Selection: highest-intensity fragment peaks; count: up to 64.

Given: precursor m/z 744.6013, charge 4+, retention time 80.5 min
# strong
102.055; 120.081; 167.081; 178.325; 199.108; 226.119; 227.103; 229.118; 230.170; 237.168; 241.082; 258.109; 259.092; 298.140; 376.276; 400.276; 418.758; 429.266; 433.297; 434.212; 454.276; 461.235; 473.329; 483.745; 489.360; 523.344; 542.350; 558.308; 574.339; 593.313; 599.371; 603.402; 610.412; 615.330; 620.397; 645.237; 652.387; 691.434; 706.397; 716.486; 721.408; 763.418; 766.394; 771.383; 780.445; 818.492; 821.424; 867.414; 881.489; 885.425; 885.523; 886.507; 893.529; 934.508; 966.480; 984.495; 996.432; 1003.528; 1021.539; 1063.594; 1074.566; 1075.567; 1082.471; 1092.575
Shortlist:
1) (tmt)-AGAEGS(ph)SNVFSM(ox)FDQTQIQEFK(tmt) [0.60]
2) (tmt)-AGAEGSS(ph)NVFSM(ox)FDQTQIQEFK(tmt) [0.40]
The site of the modification is ambiguous.
From protein: Myosin regulatory light chain 11 (Myl11, P97457) | Location: 10-31 | Measured neutral mass: 2974.376 Da
Peak annotations (first sequence): y1 at 376.276, y2 at 523.344, y3 at 652.387, y4 at 780.445, y5 at 893.529, b3 at 429.266, b4 at 558.308, b5 at 615.330, b9 at 1082.471, y4-17 at 763.418, b7-98 at 771.383, b8-98 at 885.425, b9-98 at 984.495, internal GAE at 258.109, immonium E at 102.055, immonium F at 120.081, tag ion at 230.170

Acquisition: organism=Mus musculus. The sample: strain: C57BL/6J; material: quadriceps muscle; extract: TiO2 phosphopeptide enrichment (acetyl-lysine flow-through); sex: male; mixed groups: young, aged, aged + Corylin, pooled reference. Proteolysis was carried out with trypsin. The mass spectrometer used for acquisition was Orbitrap Fusion Lumos.